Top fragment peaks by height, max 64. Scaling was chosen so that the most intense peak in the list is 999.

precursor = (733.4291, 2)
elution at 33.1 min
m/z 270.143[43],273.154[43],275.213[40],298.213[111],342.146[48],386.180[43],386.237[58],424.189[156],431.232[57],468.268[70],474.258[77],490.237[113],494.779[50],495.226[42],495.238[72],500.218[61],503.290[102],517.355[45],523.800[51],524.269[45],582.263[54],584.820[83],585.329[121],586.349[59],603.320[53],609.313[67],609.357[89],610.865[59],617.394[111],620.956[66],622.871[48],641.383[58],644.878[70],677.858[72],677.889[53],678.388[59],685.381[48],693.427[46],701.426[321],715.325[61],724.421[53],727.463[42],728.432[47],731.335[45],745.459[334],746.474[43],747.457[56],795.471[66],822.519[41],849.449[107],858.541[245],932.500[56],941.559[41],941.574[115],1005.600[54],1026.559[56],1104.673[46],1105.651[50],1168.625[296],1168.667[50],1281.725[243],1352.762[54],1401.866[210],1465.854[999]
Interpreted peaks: y2 +KK = 275.213, y5 +TIQ = 617.394, y6 +Q = 745.459, y7 +I = 858.541, y8++ +M(ox) = 503.290, y9 +Y = 1168.625, y9++ = 584.820, y10 +I = 1281.725, y11 +A = 1352.762, b3 +IAI = 298.213, b7 = 849.449, y3-NH3 = 386.237, y6-NH3 = 728.432, y8-CH4SO = 941.574, y8-NH3++ = 494.779, b8-H2O = 932.500, parent-CH4SO++ = 701.426, parent-H2O++ = 724.421, parent = 1465.854, internal IYM(ox) = 424.189, internal AIYM(ox) = 495.226
Top candidate: IAIYM(ox)IQTIQKK - 99%
Mods: oxidation on M5 | Elemental formula: C67H116N16O18S | Monoisotopic mass: 1464.8374 Da | Explained intensity: 58% | Cleavages seen: 8 of 11 | Stretches of unproven order: T8-Q10

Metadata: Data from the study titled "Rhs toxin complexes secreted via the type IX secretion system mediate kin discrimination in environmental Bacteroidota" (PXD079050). The biological material was derived from Chryseobacterium nematophagum. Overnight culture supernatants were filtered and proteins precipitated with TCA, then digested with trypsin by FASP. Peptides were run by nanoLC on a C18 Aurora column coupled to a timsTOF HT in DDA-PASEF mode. Sample conditions: material: culture supernatant (secreted proteins); genotype: wild type; time: overnight culture; extract: TCA precipitation. The protein sample was treated with trypsin for digestion. Instrument = timsTOF HT.